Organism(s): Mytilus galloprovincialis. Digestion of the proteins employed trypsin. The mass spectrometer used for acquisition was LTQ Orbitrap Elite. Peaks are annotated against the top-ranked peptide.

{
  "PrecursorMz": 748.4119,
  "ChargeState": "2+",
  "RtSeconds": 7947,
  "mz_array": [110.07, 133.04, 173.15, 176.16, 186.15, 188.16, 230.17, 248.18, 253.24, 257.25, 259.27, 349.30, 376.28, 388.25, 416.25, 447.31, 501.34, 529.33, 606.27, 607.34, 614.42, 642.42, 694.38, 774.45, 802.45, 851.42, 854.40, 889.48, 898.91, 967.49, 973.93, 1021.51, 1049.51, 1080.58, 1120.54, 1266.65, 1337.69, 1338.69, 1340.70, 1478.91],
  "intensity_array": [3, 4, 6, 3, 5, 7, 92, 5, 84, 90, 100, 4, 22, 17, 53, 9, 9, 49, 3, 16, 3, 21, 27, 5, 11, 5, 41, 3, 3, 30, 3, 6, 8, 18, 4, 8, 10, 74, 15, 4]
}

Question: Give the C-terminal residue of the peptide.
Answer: K, that is, lysine.

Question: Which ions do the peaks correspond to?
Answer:
376.28	y1+ +K[TMT6plex]
447.31	y2+ +A
607.34	y3+ +C[Carbamidomethyl]
694.38	y4+ +S
854.40	y5+ +C[Carbamidomethyl]
967.49	y6+ +I
1080.58	y7+ +L
416.25	b1+ +[TMT6plex]-W
529.33	b2+ +L
642.42	b3+ +I
802.45	b4+ +C[Carbamidomethyl]
889.48	b5+ +S
1049.51	b6+ +C[Carbamidomethyl]
1120.54	b7+ +A
388.25	a1+
501.34	a2+
614.42	a3+
774.45	a4+
1021.51	a6+
133.04	immonium C(cam)
230.17	tag ion

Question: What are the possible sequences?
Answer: [TMT6plex]-WLIC[Carbamidomethyl]SC[Carbamidomethyl]AK[TMT6plex]
Certainty: 99%
Could also be: none in contention

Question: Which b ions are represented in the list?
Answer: b1, b2, b3, b4, b5, b6 and b7.